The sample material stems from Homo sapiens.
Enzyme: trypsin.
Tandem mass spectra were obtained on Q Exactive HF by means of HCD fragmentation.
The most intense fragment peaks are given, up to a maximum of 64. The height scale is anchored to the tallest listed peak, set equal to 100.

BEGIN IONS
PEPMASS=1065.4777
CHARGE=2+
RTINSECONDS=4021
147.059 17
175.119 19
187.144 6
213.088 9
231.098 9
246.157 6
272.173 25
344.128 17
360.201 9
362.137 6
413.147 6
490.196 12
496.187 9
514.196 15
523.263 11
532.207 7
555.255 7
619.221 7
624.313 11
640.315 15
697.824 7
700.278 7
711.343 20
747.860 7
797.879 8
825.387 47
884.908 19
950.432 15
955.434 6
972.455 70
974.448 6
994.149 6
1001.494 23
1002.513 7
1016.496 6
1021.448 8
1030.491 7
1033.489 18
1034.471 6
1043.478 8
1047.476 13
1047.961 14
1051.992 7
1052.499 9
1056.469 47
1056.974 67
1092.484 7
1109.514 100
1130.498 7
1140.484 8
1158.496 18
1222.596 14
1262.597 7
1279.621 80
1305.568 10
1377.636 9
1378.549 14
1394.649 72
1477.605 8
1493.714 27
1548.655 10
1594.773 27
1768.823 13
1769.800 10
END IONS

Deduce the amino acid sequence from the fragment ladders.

Precursor: m/z 1065.4777; charge: 2+; neutral mass: 2128.941 Da.

Reading from the C-terminal end, the y series starts at water plus a proton (19.018):
y1 175.119: +156.101 = R
y2 246.157: +71.038 = A
y3 360.201: +114.044 = N
y4 523.263: +163.062 = Y
y5 624.313: +101.050 = T
y6 711.343: +87.030 = S
y7 825.387: +114.044 = N
y8 972.455: +147.068 = F
y9 1109.514: +137.059 = H
y10 1222.596: +113.082 = L/I
y11 1279.621: +57.025 = G
y12 1394.649: +115.028 = D
y13 1493.714: +99.065 = V
y14 1594.773: +101.059 = T
y15 1768.823: +174.050 = C(+71.04)
Final y -> MH+: 361.13 = residues not identified by this step

b series (read from the N-terminus; start 1.007, a proton):
b2 231.098: +230.091 = a gap that could be E + T, or M + V
b3 362.137: +131.039 = M
b? 1158.496: +796.359 = residues not identified by this step
b? 1305.568: +147.072 = F

Putting the steps together: {230.091}MC(pam)TVDGLHFNSTYNAR. This is not a full sequence. Read L as L or I.

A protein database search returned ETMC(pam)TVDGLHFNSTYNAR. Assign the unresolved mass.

230.091: ET, 230.090 by calculation
Whole peptide: calculated 2128.931 Da, measured 2128.941.

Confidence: 99%
What each peak is: 175.119 y1, 213.088 b2-H2O, 231.098 b2, 246.157 y2, 344.128 b3-H2O, 360.201 y3, 362.137 b3, 490.196 C(pam)TVD internal, 523.263 y4, 555.255 y9^2, 619.221 b5-H2O, 624.313 y5, 640.315 y11^2, 697.824 y12^2, 711.343 y6, 797.879 y14^2, 825.387 y7, 884.908 y15^2, 950.432 y16^2, 955.434 y8-NH3, 972.455 y8, 1056.469 precursor-H2O^2, 1056.974 precursor-NH3^2, 1092.484 y9-NH3, 1109.514 y9, 1130.498 a10, 1140.484 b10-H2O, 1158.496 b10, 1222.596 y10, 1262.597 y11-NH3, 1279.621 y11, 1305.568 b11, 1377.636 y12-NH3, 1394.649 y12, 1493.714 y13, 1594.773 y14, 1768.823 y15